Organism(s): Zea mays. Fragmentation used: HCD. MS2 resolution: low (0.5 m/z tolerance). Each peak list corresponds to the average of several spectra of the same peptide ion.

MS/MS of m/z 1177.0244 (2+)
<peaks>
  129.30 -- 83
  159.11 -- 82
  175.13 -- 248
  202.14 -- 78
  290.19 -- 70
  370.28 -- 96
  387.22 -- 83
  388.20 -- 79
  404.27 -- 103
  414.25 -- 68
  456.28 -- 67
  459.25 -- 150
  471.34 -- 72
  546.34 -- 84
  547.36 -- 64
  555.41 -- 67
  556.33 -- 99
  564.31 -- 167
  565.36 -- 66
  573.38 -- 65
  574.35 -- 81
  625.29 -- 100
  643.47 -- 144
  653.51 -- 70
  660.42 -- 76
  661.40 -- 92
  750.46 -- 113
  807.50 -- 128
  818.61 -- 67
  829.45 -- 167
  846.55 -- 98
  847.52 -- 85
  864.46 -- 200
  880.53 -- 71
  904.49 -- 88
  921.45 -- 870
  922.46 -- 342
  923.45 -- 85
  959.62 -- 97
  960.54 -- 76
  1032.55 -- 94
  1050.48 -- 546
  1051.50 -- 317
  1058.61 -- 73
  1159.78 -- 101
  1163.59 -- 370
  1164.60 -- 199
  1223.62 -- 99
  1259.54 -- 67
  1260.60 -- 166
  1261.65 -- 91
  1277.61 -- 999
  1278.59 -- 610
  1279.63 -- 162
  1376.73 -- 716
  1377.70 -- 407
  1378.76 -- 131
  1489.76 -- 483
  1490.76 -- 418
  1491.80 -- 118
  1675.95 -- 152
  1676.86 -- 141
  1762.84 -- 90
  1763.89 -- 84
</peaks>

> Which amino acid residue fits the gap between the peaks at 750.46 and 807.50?
The two peaks differ by 57.04; this matches glycine (G), residue mass 57.02.

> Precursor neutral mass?
With 1.00728 as the proton mass, (m/z − 1.00728) × 2 = 2352.034 Da.

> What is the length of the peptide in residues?
Residue count: 22.

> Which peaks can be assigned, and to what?
159.11 Imm-W | 175.13 y1 | 290.19 y2 | 387.22 y3-17 | 404.27 y3 | 459.25 b6-18 | 546.34 y4-18 | 564.31 y4 | 565.36 y4 M+1 | 573.38 b7-18 | 574.35 b7-17 | 660.42 b8-18 | 661.40 b8-17 | 750.46 y5 | 807.50 y6 | 829.45 y14-18(2+) | 846.55 b9-18 or y7-18 | 864.46 y7 or b9 | 904.49 y8-17 | 921.45 y8 | 922.46 y8 M+1 | 959.62 b10-18 | 1032.55 y9-18 | 1050.48 y9 | 1051.50 y9 M+1 | 1058.61 b11-18 | 1163.59 y10 | 1164.60 y10 M+1 | 1259.54 y11-18 | 1260.60 y11-17 | 1261.65 y11-17 M+1 | 1277.61 y11 | 1278.59 y11 M+1 | 1376.73 y12 | 1377.70 y12 M+1 | 1489.76 y13 | 1490.76 y13 M+1 | 1675.95 y14 | 1676.86 y14 M+1 | 1762.84 y15 | 1763.89 y15 M+1

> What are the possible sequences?
GFGSGANSWLVNLEGGGWC[+57.0215]NDR (0.99)

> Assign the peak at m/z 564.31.
The ion observed at m/z 564.31 is y4. It represents the last 4 residues (CNDR), charge 1+.